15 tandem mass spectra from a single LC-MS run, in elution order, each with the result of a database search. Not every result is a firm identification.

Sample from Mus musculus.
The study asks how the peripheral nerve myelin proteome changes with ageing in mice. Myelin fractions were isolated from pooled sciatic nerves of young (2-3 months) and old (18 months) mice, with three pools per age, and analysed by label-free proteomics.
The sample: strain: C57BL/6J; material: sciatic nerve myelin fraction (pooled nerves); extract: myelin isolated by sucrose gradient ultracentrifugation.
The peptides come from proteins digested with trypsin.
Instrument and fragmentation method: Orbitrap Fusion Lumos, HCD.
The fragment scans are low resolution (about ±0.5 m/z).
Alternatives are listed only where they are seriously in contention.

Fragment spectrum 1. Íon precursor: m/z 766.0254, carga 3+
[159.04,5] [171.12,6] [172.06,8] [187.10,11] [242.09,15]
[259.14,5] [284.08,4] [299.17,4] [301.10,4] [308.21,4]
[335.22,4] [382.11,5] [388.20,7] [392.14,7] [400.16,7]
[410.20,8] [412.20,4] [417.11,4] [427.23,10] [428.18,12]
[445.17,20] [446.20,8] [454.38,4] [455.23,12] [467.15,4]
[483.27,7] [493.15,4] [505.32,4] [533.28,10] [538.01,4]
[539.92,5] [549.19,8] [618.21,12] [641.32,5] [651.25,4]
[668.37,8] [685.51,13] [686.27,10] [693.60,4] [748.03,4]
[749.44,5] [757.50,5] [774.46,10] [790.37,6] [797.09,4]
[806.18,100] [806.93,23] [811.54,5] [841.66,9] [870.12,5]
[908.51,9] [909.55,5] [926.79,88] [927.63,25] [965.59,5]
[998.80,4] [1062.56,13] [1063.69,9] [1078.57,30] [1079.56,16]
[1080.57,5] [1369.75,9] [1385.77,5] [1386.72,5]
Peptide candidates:
* GENGSP[Oxidation]GAP[Oxidation]GAPGHP[Oxidation]GPP[Oxidation]GPVGPSGK: low
* GENGSP[Oxidation]GAP[Oxidation]GAP[Oxidation]GHPGPP[Oxidation]GPVGPSGK: very low
The fragments leave the site open.
Measured neutral mass: 2295.054 Da
Matched peaks (best match): 388.20 y(4), 641.32 y(7) +PVG, 811.54 y(9) +P[Oxidation]G, 908.51 y(10) +P, 965.59 y(11) +G, 483.27 y(11)²⁺, 1078.57 y(12) +P[Oxidation], 539.92 y(12)²⁺, 1369.75 y(15) +PGH, 685.51 y(15)²⁺, 749.44 y(17)²⁺ +GA, 806.18 y(18)²⁺ +P[Oxidation], 841.66 y(19)²⁺ +A, 870.12 y(20)²⁺ +G, 618.21 y(21)³⁺ +P[Oxidation], 187.10 b(2) +GE, 301.10 b(3) +N, 284.08 b(3)-NH3, 668.37 b(8)-H2O, 159.04 a(2), 427.23 y(5)-H2O or b(5)-H2O, 428.18 b(5)-NH3 or y(5)-NH3, 445.17 b(5) or y(5), 455.23 y(10)²⁺ or b(11)-H2O²⁺, 926.79 y(21)²⁺ or b(21)²⁺, 909.55 y(10) iso1, 1079.56 y(12) iso1

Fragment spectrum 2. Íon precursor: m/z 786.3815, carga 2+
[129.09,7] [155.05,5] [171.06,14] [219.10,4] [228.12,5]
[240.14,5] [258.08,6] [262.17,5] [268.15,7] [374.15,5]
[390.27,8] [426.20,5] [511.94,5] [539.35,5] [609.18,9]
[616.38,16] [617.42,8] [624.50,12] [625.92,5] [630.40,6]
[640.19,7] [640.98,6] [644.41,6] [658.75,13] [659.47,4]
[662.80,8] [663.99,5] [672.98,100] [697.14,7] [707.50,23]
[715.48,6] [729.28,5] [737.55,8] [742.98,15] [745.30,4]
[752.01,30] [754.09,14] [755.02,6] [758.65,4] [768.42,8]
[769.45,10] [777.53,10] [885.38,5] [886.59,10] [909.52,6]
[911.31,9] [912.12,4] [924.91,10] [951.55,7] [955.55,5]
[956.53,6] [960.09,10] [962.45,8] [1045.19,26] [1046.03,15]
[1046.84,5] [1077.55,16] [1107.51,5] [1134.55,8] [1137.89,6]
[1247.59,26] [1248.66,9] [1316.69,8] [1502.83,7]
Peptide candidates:
* M[Oxidation]VSQSHAVVPEGADK with an M+1 precursor: medium
Measured neutral mass: 1570.748 Da (M+1 peak)
Matched peaks: 262.17 y(2) +DK, 390.27 y(4) +GA, 616.38 y(6) +PE, 715.48 y(7) +V, 885.38 y(9) +AV, 511.94 y(10)²⁺ +H, 662.80 y(13)²⁺ +SQS, 955.55 b(9), 129.09 y(1)-H2O, 219.10 a(2), 729.28 a(7), 617.42 y(6) iso1

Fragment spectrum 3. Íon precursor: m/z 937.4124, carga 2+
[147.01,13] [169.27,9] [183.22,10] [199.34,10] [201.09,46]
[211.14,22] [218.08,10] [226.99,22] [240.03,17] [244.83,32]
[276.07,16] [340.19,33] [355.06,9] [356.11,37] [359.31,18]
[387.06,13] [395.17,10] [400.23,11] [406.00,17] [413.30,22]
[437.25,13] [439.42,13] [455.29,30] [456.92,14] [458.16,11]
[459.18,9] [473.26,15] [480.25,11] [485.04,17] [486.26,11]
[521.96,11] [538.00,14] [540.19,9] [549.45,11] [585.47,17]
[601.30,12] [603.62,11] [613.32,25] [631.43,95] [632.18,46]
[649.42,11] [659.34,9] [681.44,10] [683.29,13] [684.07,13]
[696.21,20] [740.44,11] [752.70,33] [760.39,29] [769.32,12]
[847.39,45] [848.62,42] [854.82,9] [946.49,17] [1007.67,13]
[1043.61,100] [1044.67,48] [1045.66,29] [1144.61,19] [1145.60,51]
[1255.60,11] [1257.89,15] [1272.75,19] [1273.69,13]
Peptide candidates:
* EVEN[Deamidated]EQTPVSEPEEEK: medium
* EVENEQ[Deamidated]TPVSEPEEEK: very low
The fragments leave the site open.
Measured neutral mass: 1872.810 Da
Matched peaks (best match): 631.43 y(5), 760.39 y(6) +E, 847.39 y(7) +S, 946.49 y(8) +V, 1043.61 y(9) +P, 1144.61 y(10) +T, 1272.75 y(11) +Q, 473.26 b(4), 613.32 y(5)-H2O, 1255.60 y(11)-NH3, 211.14 b(2)-H2O, 340.19 b(3)-H2O, 455.29 b(4)-H2O, 201.09 a(2), 1044.67 y(9) iso1, 1273.69 y(11) iso1

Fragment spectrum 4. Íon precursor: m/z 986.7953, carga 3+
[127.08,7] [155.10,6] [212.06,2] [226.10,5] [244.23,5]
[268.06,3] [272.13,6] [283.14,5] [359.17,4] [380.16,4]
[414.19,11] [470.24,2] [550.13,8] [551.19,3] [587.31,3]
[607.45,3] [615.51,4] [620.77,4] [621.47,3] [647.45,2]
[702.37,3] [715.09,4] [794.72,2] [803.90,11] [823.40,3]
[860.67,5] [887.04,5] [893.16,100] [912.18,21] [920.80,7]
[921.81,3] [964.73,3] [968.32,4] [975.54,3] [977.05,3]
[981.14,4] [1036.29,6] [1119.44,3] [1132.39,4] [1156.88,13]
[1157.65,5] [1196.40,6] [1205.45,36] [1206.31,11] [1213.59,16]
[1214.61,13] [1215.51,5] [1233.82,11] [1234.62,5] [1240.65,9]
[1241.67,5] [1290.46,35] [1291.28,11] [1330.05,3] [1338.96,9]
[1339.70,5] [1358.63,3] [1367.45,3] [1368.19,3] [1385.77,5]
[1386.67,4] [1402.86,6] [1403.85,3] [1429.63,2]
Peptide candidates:
* GPAGPP[Oxidation]GPP[Oxidation]GASGSP[Oxidation]GLQGMP[Oxidation]GERGGP[Oxidation]GSP[Oxidation]GPK: low
* GPAGPP[Oxidation]GPP[Oxidation]GASGSPGLQGM[Oxidation]P[Oxidation]GERGGP[Oxidation]GSP[Oxidation]GPK: very low
The fragments leave the site open.
Measured neutral mass: 2957.364 Da
Matched peaks (best match): 244.23 y(2) +PK, 414.19 y(4) +P[Oxidation]G, 1240.65 y(13), 620.77 y(13)²⁺, 1156.88 y(25)²⁺, 1205.45 y(26)²⁺ +P, 803.90 y(26)³⁺, 1233.82 y(27)²⁺ +G, 1290.46 y(28)²⁺ +P[Oxidation], 1338.96 y(29)²⁺ +P, 893.16 y(29)³⁺, 155.10 b(2) +GP, 226.10 b(3) +A, 380.16 b(5) +GP, 550.13 b(7) +P[Oxidation]G, 647.45 b(8) +P, 975.54 b(12), 1119.44 b(14) +GS, 127.08 a(2), 912.18 y(19)-NH3²⁺ or y(30)³⁺, 551.19 b(7) iso1, 1241.67 y(13) iso1

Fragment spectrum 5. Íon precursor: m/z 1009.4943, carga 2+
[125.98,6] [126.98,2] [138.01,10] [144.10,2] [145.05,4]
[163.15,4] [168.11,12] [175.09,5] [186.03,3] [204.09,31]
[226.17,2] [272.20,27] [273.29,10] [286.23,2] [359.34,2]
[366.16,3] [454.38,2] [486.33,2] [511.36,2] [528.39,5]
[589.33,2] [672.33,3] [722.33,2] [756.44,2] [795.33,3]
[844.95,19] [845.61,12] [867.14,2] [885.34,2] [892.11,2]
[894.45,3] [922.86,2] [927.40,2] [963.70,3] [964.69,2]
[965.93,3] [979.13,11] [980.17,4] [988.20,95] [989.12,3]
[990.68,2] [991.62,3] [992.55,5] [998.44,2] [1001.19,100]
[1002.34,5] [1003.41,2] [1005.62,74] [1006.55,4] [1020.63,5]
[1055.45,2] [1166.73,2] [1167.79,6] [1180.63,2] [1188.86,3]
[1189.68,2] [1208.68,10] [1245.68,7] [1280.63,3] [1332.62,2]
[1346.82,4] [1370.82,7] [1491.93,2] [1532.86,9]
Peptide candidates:
* [Carbamyl]-NGDRGETGPAGPAGPIGPAGAR: medium
Measured neutral mass: 2016.974 Da
Matched peaks: 175.09 y(1) +R, 528.39 y(6), 963.70 y(11), 1020.63 y(12) +G, 1188.86 y(14) +PA, 1245.68 y(15) +G, 1346.82 y(16) +T, 1532.86 y(18) +GE, 844.95 y(19)²⁺ +R, 486.33 b(4), 672.33 b(6) +GE, 1055.45 b(11), 1280.63 b(14) +PAG, 286.23 y(3)-NH3, 511.36 y(6)-NH3, 756.44 b(7)-NH3, 964.69 y(11) iso1, 1189.68 y(14) iso1

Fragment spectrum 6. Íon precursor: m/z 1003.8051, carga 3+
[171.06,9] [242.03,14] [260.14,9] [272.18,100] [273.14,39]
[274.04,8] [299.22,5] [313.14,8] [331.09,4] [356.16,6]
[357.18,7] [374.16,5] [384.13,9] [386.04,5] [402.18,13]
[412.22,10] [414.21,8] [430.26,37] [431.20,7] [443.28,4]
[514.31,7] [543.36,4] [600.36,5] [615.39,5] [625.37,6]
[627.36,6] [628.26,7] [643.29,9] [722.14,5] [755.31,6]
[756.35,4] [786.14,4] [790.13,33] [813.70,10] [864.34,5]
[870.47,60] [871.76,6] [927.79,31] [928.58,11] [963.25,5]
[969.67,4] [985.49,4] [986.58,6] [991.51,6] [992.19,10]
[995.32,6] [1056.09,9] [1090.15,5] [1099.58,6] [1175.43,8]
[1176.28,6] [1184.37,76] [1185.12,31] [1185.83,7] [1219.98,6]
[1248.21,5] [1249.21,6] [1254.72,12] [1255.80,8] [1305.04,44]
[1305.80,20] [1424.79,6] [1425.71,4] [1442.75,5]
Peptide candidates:
* GDTGAP[Oxidation]GAP[Oxidation]GSQGAP[Oxidation]GLQGMP[Oxidation]GERGAAGLP[Oxidation]GP[Oxidation]K: medium
Measured neutral mass: 3008.393 Da
Matched peaks: 260.14 y(2) +P[Oxidation]K, 430.26 y(4) +P[Oxidation]G, 543.36 y(5) +L, 272.18 y(5)²⁺, 600.36 y(6) +G, 1254.72 y(13), 1442.75 y(15) +GM, 786.14 y(16)²⁺ +Q, 927.79 y(19)²⁺ +P[Oxidation]GL, 991.51 y(21)²⁺ +GA, 1184.37 y(25)²⁺, 790.13 y(25)³⁺, 813.70 y(26)³⁺ +A, 1248.21 y(27)²⁺ +G, 1305.04 y(28)²⁺ +P[Oxidation], 331.09 b(4), 402.18 b(5) +A, 643.29 b(8) +P[Oxidation]GA, 756.35 b(9) +P[Oxidation], 299.22 y(3)-H2O, 412.22 y(4)-H2O, 1424.79 y(15)-H2O, 1090.15 y(23)-H2O²⁺, 313.14 b(4)-H2O, 384.13 b(5)-H2O, 625.37 b(8)-H2O, 374.16 a(5), 870.47 y(28)³⁺ or y(18)²⁺, 1175.43 y(25)-H2O²⁺ or y(25)-NH3²⁺, 431.20 y(4) iso1, 1255.80 y(13) iso1

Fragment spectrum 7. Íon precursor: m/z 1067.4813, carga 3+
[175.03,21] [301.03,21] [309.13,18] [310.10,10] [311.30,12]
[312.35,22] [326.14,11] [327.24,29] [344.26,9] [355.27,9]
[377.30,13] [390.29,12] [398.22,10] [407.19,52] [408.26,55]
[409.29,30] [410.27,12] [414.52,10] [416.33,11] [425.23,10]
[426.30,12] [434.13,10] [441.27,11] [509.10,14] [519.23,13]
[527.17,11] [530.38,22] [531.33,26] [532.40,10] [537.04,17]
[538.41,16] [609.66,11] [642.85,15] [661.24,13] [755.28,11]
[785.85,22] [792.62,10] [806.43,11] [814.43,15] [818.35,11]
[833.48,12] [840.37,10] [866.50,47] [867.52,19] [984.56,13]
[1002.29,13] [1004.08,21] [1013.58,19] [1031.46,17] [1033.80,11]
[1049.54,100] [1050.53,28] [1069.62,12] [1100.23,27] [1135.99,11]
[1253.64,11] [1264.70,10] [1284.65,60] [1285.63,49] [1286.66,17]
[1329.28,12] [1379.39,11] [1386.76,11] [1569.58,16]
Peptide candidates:
* QSQVTEEEAAAAQTEGPSTPSSFPAQ[Deamidated]EEHR: low
* QSQVTEEEAAAAQ[Deamidated]TEGPSTPSSFPAQEEHR: very low
The fragments leave the site open.
Measured neutral mass: 3199.422 Da
Matched peaks (best match): 175.03 y(1) +R, 312.35 y(2) +H, 441.27 y(3) +E, 1386.76 y(12), 814.43 y(15)²⁺ +GPS, 1100.23 y(21)²⁺, 1135.99 y(22)²⁺ +A, 1264.70 y(24)²⁺ +EE, 1329.28 y(25)²⁺ +E, 344.26 b(3) +QSQ, 326.14 b(3)-H2O, 327.24 b(3)-NH3, 425.23 b(4)-H2O, 426.30 b(4)-NH3, 984.56 b(9)-H2O or y(18)-H2O²⁺

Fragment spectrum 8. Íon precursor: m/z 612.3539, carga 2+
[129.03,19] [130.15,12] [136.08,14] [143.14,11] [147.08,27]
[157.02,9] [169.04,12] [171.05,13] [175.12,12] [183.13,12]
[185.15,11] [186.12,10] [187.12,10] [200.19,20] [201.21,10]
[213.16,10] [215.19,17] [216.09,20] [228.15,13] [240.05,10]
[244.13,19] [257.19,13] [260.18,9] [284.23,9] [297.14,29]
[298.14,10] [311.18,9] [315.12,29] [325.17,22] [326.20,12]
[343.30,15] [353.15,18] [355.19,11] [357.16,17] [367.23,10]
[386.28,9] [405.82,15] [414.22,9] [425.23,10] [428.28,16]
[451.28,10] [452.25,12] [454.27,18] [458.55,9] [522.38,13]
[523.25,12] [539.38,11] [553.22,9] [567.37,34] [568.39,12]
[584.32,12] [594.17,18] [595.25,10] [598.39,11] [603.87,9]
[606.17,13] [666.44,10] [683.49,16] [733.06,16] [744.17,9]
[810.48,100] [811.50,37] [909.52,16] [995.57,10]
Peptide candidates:
* VSQVPEVQLPK: high
Precursor mass error: +0.9 ppm | Intensity explained: 41% | Measured neutral mass: 1222.693 Da | Stretches of unproven order: V1-S2, P5-E6, V7-L9
Matched peaks: 147.08 y(1) +K, 244.13 y(2) +P, 584.32 y(5) +VQL, 810.48 y(7) +PE, 405.82 y(7)²⁺, 909.52 y(8) +V, 187.12 b(2) +VS, 315.12 b(3) +Q, 414.22 b(4) +V, 129.03 y(1)-H2O, 567.37 y(5)-NH3, 169.04 b(2)-H2O, 297.14 b(3)-H2O, 386.28 a(4), 357.16 y(3) or y(6)²⁺, 568.39 y(5)-NH3 iso1, 811.50 y(7) iso1

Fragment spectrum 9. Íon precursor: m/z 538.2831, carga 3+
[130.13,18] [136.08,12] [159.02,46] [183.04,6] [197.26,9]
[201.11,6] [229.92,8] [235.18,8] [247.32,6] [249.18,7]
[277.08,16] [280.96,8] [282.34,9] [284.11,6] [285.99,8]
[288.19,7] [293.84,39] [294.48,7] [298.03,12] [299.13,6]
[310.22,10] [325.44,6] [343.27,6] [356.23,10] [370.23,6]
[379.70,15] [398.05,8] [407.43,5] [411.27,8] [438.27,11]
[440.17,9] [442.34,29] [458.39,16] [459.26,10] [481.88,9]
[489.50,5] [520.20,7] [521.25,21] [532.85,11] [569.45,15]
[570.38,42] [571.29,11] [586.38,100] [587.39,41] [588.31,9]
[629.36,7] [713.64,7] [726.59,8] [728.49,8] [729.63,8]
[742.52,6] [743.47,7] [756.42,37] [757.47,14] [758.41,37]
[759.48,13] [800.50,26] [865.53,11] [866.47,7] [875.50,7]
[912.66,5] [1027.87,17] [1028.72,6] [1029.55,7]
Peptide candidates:
* [Carbamyl]-ERIQWVGDPRWK: very low
Measured neutral mass: 1611.827 Da
Matched peaks: 586.38 y(4), 293.84 y(4)²⁺, 758.41 y(6) +GD, 379.70 y(6)²⁺, 442.34 b(3) +[Carbamyl]-ERI, 570.38 b(4) +Q, 285.99 b(4)²⁺, 756.42 b(5) +W, 912.66 b(7) +VG, 130.13 y(1)-NH3, 569.45 y(4)-NH3, 159.02 immonium W, 571.29 b(4) iso1, 587.39 y(4) iso1, 757.47 b(5) iso1, 759.48 y(6) iso1

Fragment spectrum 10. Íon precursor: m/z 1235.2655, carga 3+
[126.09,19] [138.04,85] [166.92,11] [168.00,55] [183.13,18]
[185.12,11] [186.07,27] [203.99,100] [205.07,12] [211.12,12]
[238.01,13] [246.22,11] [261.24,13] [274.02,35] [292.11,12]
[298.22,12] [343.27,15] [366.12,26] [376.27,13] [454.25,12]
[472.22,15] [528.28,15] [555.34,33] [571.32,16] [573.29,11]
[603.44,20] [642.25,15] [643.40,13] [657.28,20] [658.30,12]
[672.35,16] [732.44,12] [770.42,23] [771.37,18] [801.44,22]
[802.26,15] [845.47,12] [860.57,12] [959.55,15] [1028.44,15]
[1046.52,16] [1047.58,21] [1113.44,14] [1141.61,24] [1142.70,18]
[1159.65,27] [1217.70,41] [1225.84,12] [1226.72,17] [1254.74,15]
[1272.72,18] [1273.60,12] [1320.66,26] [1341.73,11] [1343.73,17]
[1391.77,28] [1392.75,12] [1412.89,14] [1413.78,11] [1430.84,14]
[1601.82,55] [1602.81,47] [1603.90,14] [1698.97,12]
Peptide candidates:
* TPVTESESQSLIASPSASETVPIASGESDIENLDNK with an M+1 precursor: fairly high
Intensity explained: 38% | Measured neutral mass: 3702.775 Da (M+1 peak) | Stretches of unproven order: T1-V3, T4-E5, S6-Q9, I12-A13, P15-V21, P22-I23, S25-E27, S28-D29, N32-L33, N35-K36
Matched peaks: 261.24 y(2) +NK, 376.27 y(3) +D, 603.44 y(5) +NL, 732.44 y(6) +E, 845.47 y(7) +I, 1047.58 y(9) +SD, 1320.66 y(12) +SGE, 1391.77 y(13) +A, 1601.82 y(15) +PI, 801.44 y(15)²⁺, 298.22 b(3) +TPV, 528.28 b(5) +TE, 959.55 b(9), 1046.52 b(10) +S, 1159.65 b(11) +L, 1343.73 b(13) +IA, 1430.84 b(14) +S, 1028.44 b(10)-H2O, 1141.61 b(11)-H2O, 1254.74 b(12)-H2O, 1226.72 b(25)-H2O²⁺, 1272.72 b(12) or y(25)²⁺, 1142.70 b(11)-H2O iso1, 1392.75 y(13) iso1, 1602.81 y(15) iso1

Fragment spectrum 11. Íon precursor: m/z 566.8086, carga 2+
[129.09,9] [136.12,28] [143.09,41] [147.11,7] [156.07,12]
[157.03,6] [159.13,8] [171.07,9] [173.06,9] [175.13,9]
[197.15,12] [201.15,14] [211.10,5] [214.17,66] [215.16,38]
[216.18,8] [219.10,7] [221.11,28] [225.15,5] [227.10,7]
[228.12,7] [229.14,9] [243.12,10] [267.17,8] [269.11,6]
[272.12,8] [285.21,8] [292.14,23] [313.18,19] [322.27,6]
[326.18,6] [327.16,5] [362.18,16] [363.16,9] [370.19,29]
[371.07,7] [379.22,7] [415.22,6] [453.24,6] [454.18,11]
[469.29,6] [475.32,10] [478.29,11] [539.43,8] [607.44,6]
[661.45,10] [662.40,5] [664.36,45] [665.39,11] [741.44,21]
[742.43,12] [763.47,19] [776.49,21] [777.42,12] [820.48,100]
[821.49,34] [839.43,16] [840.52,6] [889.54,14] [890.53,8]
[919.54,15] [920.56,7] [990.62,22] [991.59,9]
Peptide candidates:
* [Carbamyl]-VAVGVGEVGFR: fairly high
Precursor mass error: -0.9 ppm | Intensity explained: 51% | Measured neutral mass: 1131.603 Da | Stretches of unproven order: none
Matched peaks: 175.13 y(1) +R, 322.27 y(2) +F, 379.22 y(3) +G, 478.29 y(4) +V, 607.44 y(5) +E, 664.36 y(6) +G, 763.47 y(7) +V, 820.48 y(8) +G, 919.54 y(9) +V, 990.62 y(10) +A, 143.09 b(1) +[Carbamyl]-V, 214.17 b(2) +A, 313.18 b(3) +V, 370.19 b(4) +G, 469.29 b(5) +V, 362.18 y(3)-NH3, 285.21 a(3), 371.07 b(4) iso1, 665.39 y(6) iso1, 821.49 y(8) iso1, 920.56 y(9) iso1, 991.59 y(10) iso1

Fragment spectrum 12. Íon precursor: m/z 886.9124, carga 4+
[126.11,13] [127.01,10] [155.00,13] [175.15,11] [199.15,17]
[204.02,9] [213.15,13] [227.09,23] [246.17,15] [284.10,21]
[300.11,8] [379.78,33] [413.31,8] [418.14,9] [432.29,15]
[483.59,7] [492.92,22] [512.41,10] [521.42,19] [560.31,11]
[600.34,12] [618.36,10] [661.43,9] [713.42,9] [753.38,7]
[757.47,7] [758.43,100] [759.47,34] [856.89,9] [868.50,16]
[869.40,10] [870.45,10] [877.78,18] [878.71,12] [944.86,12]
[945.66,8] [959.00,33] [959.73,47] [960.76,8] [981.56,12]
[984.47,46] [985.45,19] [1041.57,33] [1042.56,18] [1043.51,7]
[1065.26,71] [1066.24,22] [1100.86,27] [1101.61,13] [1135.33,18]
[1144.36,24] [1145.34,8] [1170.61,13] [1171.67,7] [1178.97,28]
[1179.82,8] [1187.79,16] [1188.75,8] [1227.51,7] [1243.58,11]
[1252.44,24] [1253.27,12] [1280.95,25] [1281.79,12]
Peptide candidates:
* [Carbamyl]-MEDVTLHIVERPYSGFPDASSEGPEPTQGEAR: very low
Measured neutral mass: 3543.620 Da
Matched peaks: 246.17 y(2) +AR, 432.29 y(4) +GE, 560.31 y(5) +Q, 661.43 y(6) +T, 758.43 y(7) +P, 379.78 y(7)²⁺, 984.47 y(9) +PE, 492.92 y(9)²⁺, 1041.57 y(10) +G, 521.42 y(10)²⁺, 1170.61 y(11) +E, 959.73 b(16)²⁺, 1065.26 b(18)²⁺ +PD, 1252.44 b(22)²⁺, 1280.95 b(23)²⁺ +G, 1243.58 b(22)-H2O²⁺, 175.15 y(1) or b(1), 1100.86 b(30)³⁺ or b(19)²⁺, 759.47 y(7) iso1, 985.45 y(9) iso1, 1042.56 y(10) iso1, 1171.67 y(11) iso1

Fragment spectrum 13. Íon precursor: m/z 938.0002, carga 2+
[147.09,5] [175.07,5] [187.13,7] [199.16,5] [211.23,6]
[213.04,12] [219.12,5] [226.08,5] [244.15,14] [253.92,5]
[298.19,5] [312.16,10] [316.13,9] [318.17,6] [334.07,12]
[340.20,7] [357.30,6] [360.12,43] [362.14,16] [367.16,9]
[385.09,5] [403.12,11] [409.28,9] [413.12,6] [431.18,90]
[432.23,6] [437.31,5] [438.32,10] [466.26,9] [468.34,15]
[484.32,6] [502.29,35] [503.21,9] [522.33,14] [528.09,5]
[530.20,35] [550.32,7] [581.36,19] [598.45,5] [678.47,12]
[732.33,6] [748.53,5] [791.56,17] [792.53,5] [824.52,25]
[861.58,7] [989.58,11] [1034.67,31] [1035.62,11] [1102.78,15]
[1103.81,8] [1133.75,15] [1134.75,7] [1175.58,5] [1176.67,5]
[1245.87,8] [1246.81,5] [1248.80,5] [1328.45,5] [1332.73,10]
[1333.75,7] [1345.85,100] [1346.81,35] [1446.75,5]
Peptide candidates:
* PDM[Oxidation]AVPDVPLPELQLPK: fairly high
Precursor mass error: -0.0 ppm | Intensity explained: 64% | Measured neutral mass: 1873.986 Da | Stretches of unproven order: P1-D2, P9-L10, P11-E12, L13-Q14
Matched peaks: 147.09 y(1) +K, 244.15 y(2) +P, 357.30 y(3) +L, 598.45 y(5) +LQ, 824.52 y(7) +PE, 1034.67 y(9) +PL, 1133.75 y(10) +V, 1248.80 y(11) +D, 1345.85 y(12) +P, 213.04 b(2) +PD, 360.12 b(3) +M[Oxidation], 431.18 b(4) +A, 530.20 b(5) +V, 226.08 y(2)-H2O, 340.20 y(3)-NH3, 468.34 y(4)-NH3, 581.36 y(5)-NH3, 413.12 b(4)-H2O, 403.12 a(4), 502.29 a(5), 432.23 b(4) iso1, 1035.62 y(9) iso1, 1134.75 y(10) iso1, 1346.81 y(12) iso1

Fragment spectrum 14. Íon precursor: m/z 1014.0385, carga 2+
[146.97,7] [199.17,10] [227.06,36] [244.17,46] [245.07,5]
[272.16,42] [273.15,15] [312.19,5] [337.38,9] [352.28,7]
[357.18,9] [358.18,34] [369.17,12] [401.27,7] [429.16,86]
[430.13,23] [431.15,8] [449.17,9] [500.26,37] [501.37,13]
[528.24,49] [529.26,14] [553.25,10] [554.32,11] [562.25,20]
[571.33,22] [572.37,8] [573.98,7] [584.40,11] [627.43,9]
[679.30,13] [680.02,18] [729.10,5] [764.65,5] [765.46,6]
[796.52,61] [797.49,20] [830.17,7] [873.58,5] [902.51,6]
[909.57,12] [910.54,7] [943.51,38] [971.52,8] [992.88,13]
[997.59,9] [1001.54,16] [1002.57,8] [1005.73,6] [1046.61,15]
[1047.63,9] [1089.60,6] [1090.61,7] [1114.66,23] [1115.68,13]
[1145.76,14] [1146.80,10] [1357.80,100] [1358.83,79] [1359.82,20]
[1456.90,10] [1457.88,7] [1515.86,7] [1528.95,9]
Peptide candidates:
* [Carbamyl]-VPEMAVPDVHLPDVQLPK: fairly high
Precursor mass error: +3.3 ppm | Intensity explained: 48% | Measured neutral mass: 2026.062 Da | Stretches of unproven order: V1-E3, P7-D8, P12-D13, V14-Q15, P17-K18
Matched peaks: 244.17 y(2) +PK, 357.18 y(3) +L, 584.40 y(5) +VQ, 796.52 y(7) +PD, 909.57 y(8) +L, 1046.61 y(9) +H, 1145.76 y(10) +V, 1357.80 y(12) +PD, 679.30 y(12)²⁺, 1456.90 y(13) +V, 729.10 y(13)²⁺, 764.65 y(14)²⁺ +A, 830.17 y(15)²⁺ +M, 369.17 b(3) +[Carbamyl]-VPE, 500.26 b(4) +M, 571.33 b(5) +A, 352.28 b(3)-NH3, 553.25 b(5)-H2O, 554.32 b(5)-NH3, 1090.61 a(10), 501.37 b(4) iso1, 572.37 b(5) iso1, 797.49 y(7) iso1, 910.54 y(8) iso1, 1047.63 y(9) iso1, 1146.80 y(10) iso1, 1358.83 y(12) iso1, 1457.88 y(13) iso1

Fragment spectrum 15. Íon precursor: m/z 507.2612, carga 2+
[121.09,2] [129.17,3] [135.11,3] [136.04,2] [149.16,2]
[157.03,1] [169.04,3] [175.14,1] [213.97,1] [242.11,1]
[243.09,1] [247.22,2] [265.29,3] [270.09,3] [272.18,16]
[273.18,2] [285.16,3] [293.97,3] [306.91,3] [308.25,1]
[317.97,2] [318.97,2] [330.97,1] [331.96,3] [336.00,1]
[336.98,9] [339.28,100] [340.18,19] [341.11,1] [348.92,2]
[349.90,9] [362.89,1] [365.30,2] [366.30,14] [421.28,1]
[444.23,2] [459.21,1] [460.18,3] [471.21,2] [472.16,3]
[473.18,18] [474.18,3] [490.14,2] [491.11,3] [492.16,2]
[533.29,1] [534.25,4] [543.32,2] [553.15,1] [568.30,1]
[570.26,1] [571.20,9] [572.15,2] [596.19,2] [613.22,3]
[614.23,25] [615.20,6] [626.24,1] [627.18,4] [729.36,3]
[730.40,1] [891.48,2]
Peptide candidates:
* [Carbamyl]-IQWVGDPR: low
Measured neutral mass: 1012.508 Da
Matched peaks: 272.18 y(2) +PR, 729.36 y(6), 365.30 y(6)²⁺, 285.16 b(2) +[Carbamyl]-IQ, 471.21 b(3) +W, 627.18 b(5) +VG, 129.17 a(1), 730.40 y(6) iso1